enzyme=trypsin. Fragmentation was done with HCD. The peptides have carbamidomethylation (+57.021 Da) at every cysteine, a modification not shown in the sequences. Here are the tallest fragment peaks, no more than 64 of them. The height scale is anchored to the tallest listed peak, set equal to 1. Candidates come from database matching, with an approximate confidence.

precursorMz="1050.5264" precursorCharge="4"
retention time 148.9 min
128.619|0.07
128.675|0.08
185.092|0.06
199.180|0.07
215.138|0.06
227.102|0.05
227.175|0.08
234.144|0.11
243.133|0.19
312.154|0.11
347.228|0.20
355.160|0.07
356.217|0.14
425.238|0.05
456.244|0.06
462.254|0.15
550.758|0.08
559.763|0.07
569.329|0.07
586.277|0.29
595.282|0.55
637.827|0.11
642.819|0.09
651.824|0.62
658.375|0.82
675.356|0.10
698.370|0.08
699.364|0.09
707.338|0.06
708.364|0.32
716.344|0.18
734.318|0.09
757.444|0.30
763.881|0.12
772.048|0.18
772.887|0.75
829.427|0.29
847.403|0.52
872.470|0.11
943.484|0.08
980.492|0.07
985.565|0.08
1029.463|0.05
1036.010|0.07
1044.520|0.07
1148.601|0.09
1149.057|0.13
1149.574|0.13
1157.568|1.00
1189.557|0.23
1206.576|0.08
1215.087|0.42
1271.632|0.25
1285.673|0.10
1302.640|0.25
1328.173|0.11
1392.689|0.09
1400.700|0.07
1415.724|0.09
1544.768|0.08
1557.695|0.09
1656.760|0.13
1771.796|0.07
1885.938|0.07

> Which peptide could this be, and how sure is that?
1) IGRGYQGDPSSALLELLDPEQNANFLDHYLDVPVDLSK | 99%

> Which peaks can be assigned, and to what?
185.09 int(PS) | 199.18 int(LL-CO) | 215.14 int(LE-CO) | 227.10 int(PE) | 227.18 int(LL) | 234.14 y2 | 243.13 int(LE) | 312.15 int(DVP) | 347.23 y3 | 355.16 int(PEQ) | 356.22 int(LLE) | 425.24 int(LDVP) | 456.24 int(PSSAL) | 462.25 y4 | 550.76 b11-H2O 2+ | 559.76 b11 2+ | 569.33 int(PSSALL) | 586.28 b12-H2O 2+ | 595.28 b12 2+ | 642.82 b13-H2O 2+ | 651.82 b13 2+ | 658.38 y6 | 675.36 b6 | 699.36 b14-H2O 2+ | 708.36 b14 2+ | 757.44 y7 | 763.88 b15-H2O 2+ | 772.05 y20 3+ | 772.89 b15 2+ | 829.43 b16 2+ | 847.40 b8 | 872.47 y8 | 943.48 b18 2+ | 980.49 y17 2+ | 1036.01 y18-NH3 2+ | 1044.52 y18 2+ | 1149.06 y20-NH3 2+ | 1157.57 y20 2+ | 1189.56 b12 | 1206.58 y21-NH3 2+ | 1215.09 y21 2+ | 1271.63 y22 2+ | 1285.67 y11 | 1302.64 b13 | 1328.17 y23 2+ | 1392.69 y24 2+ | 1400.70 y12 | 1415.72 b14 | 1544.77 b15

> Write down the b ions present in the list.
b6, b8, b11, b12, b13, b14, b15, b16 and b18.

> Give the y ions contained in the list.
y2, y3, y4, y6, y7, y8, y11, y12, y17, y18, y20, y21, y22, y23 and y24.

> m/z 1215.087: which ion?
m/z: 1215.087 | Ion: y21 2+ | Description: the last 21 residues (DPEQNANFLDHYLDVPVDLSK), charge 2+